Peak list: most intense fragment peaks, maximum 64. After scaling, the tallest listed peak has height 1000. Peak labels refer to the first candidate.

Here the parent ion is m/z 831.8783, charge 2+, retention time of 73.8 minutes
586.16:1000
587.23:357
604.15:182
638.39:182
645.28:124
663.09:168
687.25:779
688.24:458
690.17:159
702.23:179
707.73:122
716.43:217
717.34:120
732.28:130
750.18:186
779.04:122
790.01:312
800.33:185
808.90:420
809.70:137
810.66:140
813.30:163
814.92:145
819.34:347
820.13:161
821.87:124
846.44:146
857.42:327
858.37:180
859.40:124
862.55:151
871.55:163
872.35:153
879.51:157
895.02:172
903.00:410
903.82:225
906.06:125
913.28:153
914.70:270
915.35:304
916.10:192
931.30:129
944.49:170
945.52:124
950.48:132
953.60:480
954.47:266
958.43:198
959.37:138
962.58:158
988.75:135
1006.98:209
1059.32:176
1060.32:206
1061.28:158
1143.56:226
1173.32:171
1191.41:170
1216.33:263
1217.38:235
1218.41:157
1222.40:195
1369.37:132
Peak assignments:
- y4, 604.15
- y5, 732.28
- y9, 1191.41
- b6, 702.23
- b8, 931.30
- b9, 1059.32
- b10, 1222.40
- y4-H2O, 586.16
- y7-NH3, 944.49
- b7-NH3, 813.30
- b8-H2O, 913.28
- y4-H2O M+1, 587.23
- y7-NH3 M+1, 945.52
Sequence: [-17.0265]-QSC[+57.0215]ITEQTQYFFK
Probability correct: 0.90
Alternative assignments: none
Molecular formula: C75H107N17O24S | Monoisotopic mass: 1661.7396 Da | Mass error: +1.5 ppm | Matched intensity: 22% | Residues whose order the peaks leave open: Q1-I4, T5-E6, Q7-T8, F11-K13

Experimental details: Digestion protease: trypsin. Fragmented by CID. Fragment masses are of low resolution, good to about 0.5 m/z.